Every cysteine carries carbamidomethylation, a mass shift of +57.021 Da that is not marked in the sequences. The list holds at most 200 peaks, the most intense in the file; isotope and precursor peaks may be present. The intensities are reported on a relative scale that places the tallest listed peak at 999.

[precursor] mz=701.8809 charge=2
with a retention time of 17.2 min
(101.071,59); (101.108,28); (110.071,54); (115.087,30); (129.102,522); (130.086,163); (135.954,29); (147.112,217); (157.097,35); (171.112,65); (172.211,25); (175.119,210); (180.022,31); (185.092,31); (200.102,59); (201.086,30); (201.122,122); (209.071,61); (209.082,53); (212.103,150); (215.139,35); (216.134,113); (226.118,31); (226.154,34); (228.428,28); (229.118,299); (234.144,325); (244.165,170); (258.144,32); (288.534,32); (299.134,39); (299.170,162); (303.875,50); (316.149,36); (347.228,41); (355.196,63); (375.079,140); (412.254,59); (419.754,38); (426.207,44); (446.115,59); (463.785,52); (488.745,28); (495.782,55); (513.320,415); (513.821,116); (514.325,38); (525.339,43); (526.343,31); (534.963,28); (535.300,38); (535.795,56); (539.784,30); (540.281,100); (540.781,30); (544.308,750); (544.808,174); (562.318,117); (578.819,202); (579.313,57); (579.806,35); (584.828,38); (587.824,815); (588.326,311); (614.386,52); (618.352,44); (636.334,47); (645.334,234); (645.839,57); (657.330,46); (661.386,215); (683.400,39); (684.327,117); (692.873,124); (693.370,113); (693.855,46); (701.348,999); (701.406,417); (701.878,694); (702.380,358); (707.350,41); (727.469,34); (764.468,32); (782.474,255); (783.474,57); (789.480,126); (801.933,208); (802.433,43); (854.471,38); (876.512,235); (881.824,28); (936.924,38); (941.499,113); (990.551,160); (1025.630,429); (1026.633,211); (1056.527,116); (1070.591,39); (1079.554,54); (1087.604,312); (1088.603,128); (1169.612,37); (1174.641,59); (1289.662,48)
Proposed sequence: IN[+0.9840]SPNSKVNTLSK
Conf.: very high
Close rivals: nothing close
PTMs: deamidation on N2; Molecular formula: C59H103N17O22; Share of listed intensity explained: 57%; Protein match: Trifunctional enzyme subunit alpha, mitochondrial (HADHA, P40939); Protein positions: 54-66; Protein's organism: Homo sapiens
Peak identities: 101.108 imm. K, 129.102 y(1)-H2O, 130.086 y(1)-NH3, 147.112 y(1), 157.097 int. SP-CO, 185.092 int. SP, 201.122 a(2), 212.103 int. PN, 215.139 int. TL, 216.134 y(2)-H2O, 229.118 b(2), 234.144 y(2), 299.134 int. SPN, 316.149 b(3), 347.228 y(3), 495.782 y(9)²⁺, 535.300 y(10)-H2O²⁺, 535.795 y(10)-NH3²⁺, 544.308 y(10)²⁺, 544.808 y(10)²⁺ M+1, 562.318 y(5), 578.819 y(11)-H2O²⁺, 579.313 y(11)-NH3²⁺, 587.824 y(11)²⁺, 588.326 y(11)²⁺ M+1, 636.334 y(12)-H2O²⁺, 645.334 y(12)²⁺, 645.839 y(12)²⁺ M+1, 661.386 y(6), 692.873 parent-H2O²⁺, 693.370 parent-H2O²⁺ M+1, 701.878 parent²⁺, 702.380 parent²⁺ M+1, 789.480 y(7), 876.512 y(8), 990.551 y(9), 1056.527 b(10), 1070.591 y(10)-NH3, 1087.604 y(10), 1088.603 y(10) M+1, 1169.612 b(11), 1174.641 y(11), 1289.662 y(12)

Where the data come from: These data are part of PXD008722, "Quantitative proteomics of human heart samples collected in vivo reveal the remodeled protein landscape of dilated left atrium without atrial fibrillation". The sample was sourced from Homo sapiens. Sample details: material: right atrium biopsy; clinical group: mitral valve regurgitation; fraction: 2. For digestion, trypsin was used. Mass spectrometer Q Exactive, fragmentation HCD.